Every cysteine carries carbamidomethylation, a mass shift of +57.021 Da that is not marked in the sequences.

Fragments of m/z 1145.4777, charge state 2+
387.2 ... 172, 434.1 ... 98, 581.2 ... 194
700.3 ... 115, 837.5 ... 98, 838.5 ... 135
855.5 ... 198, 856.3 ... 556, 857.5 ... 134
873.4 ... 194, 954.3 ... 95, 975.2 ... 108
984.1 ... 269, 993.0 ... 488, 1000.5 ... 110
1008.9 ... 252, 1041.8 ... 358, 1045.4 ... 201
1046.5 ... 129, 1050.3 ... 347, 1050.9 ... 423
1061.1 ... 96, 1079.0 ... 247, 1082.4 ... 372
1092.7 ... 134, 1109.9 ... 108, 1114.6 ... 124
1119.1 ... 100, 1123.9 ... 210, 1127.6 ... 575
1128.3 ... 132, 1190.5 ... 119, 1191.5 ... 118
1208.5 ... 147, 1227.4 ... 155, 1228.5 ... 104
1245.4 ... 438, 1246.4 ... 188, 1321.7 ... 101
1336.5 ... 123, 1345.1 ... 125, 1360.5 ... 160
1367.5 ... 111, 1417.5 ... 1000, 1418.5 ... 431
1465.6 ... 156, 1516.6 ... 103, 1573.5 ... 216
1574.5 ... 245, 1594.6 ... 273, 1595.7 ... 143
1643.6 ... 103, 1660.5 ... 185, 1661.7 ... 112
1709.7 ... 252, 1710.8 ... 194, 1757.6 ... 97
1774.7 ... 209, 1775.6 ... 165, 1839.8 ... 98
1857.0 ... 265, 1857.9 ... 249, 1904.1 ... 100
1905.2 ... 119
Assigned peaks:
ion	m/z
y4	434.1
y5 +F	581.2
y8 +EED	954.3
y9 +K	1082.4
y10 +Y	1245.4
y11 +D	1360.5
y12 +G	1417.5
y13 +V	1516.6
y14 +G	1573.5
y15 +S	1660.5
y16 +N	1774.7
y18++ +LE	1008.9
b3 +CLL	387.2
b8	873.4
b10 +GD	1045.4
b11 +Y	1208.5
b12 +K	1336.5
b13 +E	1465.6
b14 +E	1594.6
b15 +D	1709.7
b17++ +FQ	993.0
b18++ +D	1050.9
b19++ +G	1079.0
y15-NH3	1643.6
y16-NH3	1757.6
b8-NH3	856.3
b11-H2O	1190.5
b6-NH3 or y12-H2O++	700.3
b15++ or b8-H2O	855.5
b8-NH3 13C	857.5
b10 13C	1046.5
y10 13C	1246.4
y12 13C	1418.5
y14 13C	1574.5
b14 13C	1595.7
y15 13C	1661.7
b15 13C	1710.8
y16 13C	1775.6
Putative peptide: CLLENSGVGDYKEEDFQDGD (confidence 99%)
Calculated mass: 2288.9379 Da
Mass error: +1.3 ppm
Precursor neutral mass: 2288.941 Da

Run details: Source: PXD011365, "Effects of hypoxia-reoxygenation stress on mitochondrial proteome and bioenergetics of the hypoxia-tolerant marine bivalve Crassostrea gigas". This one is from Magallana gigas. Cleaved with trypsin. Expect fragment mass errors of up to 0.5 m/z.